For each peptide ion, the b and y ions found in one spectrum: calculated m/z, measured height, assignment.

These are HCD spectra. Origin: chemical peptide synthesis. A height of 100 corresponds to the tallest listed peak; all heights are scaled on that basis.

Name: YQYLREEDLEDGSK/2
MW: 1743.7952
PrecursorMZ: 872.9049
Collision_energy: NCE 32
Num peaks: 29
147.113 38 y1
234.145 32 y2
291.166 100 y3
292.129 41 b2
406.193 54 y4
455.193 11 b3
535.236 16 y5
549.249 7 b8^2+
568.277 2 b4
645.812 2 y11^2+
648.320 36 y6
670.312 2 b10^2+
724.378 10 b5
727.344 9 y12^2+
763.347 9 y7
791.373 10 y13^2+
853.420 5 b6
892.389 4 y8
982.463 13 b7
1021.432 8 y9
1097.490 93 b8
1177.533 6 y10
1210.574 19 b9
1290.617 5 y11
1339.616 42 b10
1453.681 16 y12
1454.643 81 b11
1511.665 21 b12
1598.697 15 b13

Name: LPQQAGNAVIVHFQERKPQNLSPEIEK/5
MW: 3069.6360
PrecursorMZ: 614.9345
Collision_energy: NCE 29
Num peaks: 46
147.113 8 y1
211.144 4 b2
276.155 5 y2
308.171 6 y5^2+
339.203 2 b3
351.687 1 y6^2+
389.239 5 y3
467.261 9 b4
518.282 1 y4
538.298 7 b5
577.806 3 y10^2+
595.320 7 b6
615.335 44 y5
639.687 1 b17^3+
641.854 1 y11^2+
660.681 40 y16^3+
688.378 2 b13^2+
693.704 46 y17^3+
702.367 9 y6
709.363 25 b7
719.904 2 y12^2+
731.399 100 y18^3+
752.407 2 b14^2+
752.738 1 b20^3+
764.422 28 y19^3+
780.400 26 b8
784.426 1 y13^2+
788.101 8 y20^3+
790.433 1 b21^3+
815.451 1 y7
819.443 1 b22^3+
826.115 3 y21^3+
845.122 2 y22^3+
848.455 3 y14^2+
868.801 1 y23^3+
879.468 6 b9
894.809 1 b24^3+
911.487 1 y24^3+
921.989 7 y15^2+
929.494 1 y8
959.026 1 b17^2+
990.518 4 y16^2+
992.552 2 b10
1040.053 1 y17^2+
1096.595 1 y18^2+
1154.605 1 y10

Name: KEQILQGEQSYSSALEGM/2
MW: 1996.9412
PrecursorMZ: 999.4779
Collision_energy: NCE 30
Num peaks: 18
150.058 83 y1
207.080 31 y2
258.145 22 b2
336.122 37 y3
386.203 26 b3
449.206 22 y4
499.287 80 b4
571.296 64 b10^2+
612.372 88 b5
652.828 24 b11^2+
740.430 100 b6
775.378 42 b14^2+
797.452 22 b7
926.494 47 b8
1054.553 52 b9
1141.585 54 b10
1304.648 36 b11
1391.680 21 b12

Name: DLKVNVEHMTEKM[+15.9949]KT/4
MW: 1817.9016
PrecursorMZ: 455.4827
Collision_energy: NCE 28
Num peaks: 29
120.066 19 y1
229.118 15 b2
248.160 8 y2
285.666 6 b5^2+
335.200 1 b6^2+
341.165 10 y8^3+
357.213 5 b3
384.179 4 y9^3+
399.721 2 b7^2+
417.202 9 y10^3+
442.714 10 y7^2+
456.282 10 b4
468.251 4 b8^2+
488.239 21 y12^3+
511.244 70 y8^2+
524.590 1 b13^3+
530.937 100 y13^3+
567.288 21 b14^3+
568.632 14 y14^3+
570.325 44 b5
575.765 27 y9^2+
625.299 10 y10^2+
669.393 14 b6
682.321 13 y11^2+
731.855 7 y12^2+
786.381 1 b13^2+
795.903 2 y13^2+
798.436 2 b7
884.422 3 y7

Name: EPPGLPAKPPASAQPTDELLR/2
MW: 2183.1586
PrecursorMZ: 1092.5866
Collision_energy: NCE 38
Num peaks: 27
175.119 10 y1
227.103 7 b2
288.203 1 y2
324.155 2 b3
381.177 2 b4
401.287 7 y3
494.261 11 b5
530.330 40 y4
645.357 4 y5
649.341 5 y12^2+
697.867 40 y13^2+
746.404 1 y6
761.915 2 y14^2+
843.457 19 y7
845.960 4 y16^2+
971.516 5 y8
979.539 1 y19^2+
1028.065 8 y20^2+
1042.553 6 y9
1129.585 6 y10
1200.622 8 y11
1297.675 20 y12
1394.727 100 y13
1522.822 4 y14
1593.859 1 y15
1690.912 15 y16
1958.071 1 y19

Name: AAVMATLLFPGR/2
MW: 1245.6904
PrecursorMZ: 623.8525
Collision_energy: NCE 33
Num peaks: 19
143.081 20 b2
175.119 11 y1
232.140 3 y2
242.150 78 b3
329.193 64 y3
373.190 15 b4
444.228 7 b5
476.262 100 y4
545.275 5 b6
588.334 1 y11^2+
589.346 95 y5
658.359 4 b7
702.430 49 y6
771.443 2 b8
803.477 96 y7
874.515 88 y8
918.512 1 b9
1005.555 67 y9
1104.623 6 y10

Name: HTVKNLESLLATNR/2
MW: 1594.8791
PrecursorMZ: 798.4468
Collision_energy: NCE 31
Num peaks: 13
175.119 39 y1
239.114 100 b2
338.182 9 b3
461.247 11 y4
574.331 10 y5
629.859 20 y11^2+
729.917 14 y13^2+
774.447 31 y7
903.489 52 y8
1016.573 30 y9
1130.616 79 y10
1258.711 59 y11
1357.780 46 y12

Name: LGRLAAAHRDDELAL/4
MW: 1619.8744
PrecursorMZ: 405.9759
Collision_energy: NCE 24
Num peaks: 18
132.102 30 y1
171.113 3 b2
203.139 6 y2
291.690 1 b6^2+
327.208 1 b7^2+
327.214 1 b3
392.879 10 b11^3+
395.738 1 b8^2+
435.893 50 b12^3+
473.588 29 b13^3+
473.788 1 b9^2+
497.267 10 b14^3+
503.271 1 y14^3+
531.302 1 b10^2+
582.372 1 b6
588.815 7 b11^2+
653.337 100 b12^2+
709.879 64 b13^2+

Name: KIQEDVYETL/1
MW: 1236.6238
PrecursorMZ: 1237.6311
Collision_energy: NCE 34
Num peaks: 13
132.102 2 y1
233.150 5 y2
242.186 7 b2
362.192 2 y3
370.245 33 b3
499.287 33 b4
525.255 2 y4
614.314 100 b5
713.383 74 b6
876.446 39 b7
996.452 2 y8
1005.489 35 b8
1106.536 15 b9